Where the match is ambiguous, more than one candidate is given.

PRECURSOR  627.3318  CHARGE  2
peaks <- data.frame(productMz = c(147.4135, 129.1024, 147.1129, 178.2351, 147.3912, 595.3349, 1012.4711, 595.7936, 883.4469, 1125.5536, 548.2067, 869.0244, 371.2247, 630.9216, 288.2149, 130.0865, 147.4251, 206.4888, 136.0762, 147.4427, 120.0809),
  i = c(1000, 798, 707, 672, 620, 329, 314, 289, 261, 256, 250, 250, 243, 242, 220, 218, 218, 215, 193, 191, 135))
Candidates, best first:
#1 KLELQM[+15.9949]NAYK	highly likely
Modified residues: oxidation on M6
Formula: C55H92N14O17S
Theoretical neutral mass: 1252.6486 Da
Matched intensity: 44%
Precursor neutral mass: 1252.649 Da
Stretches of unproven order: L4-Y9
Ions assigned: y1-H2O at 129.10, y1-NH3 at 130.09, imm Y at 136.08, y1 at 147.11, b3 at 371.22, b5-NH3 at 595.33, y7 at 883.45, y8 at 1012.47, y9 at 1125.55

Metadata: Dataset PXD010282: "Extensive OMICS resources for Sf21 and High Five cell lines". Organisms in this study: Spodoptera frugiperda and Trichoplusia ni. The peptides come from proteins digested with trypsin. Fragment peaks have been charge-reduced to 1+ wherever their charge could be determined.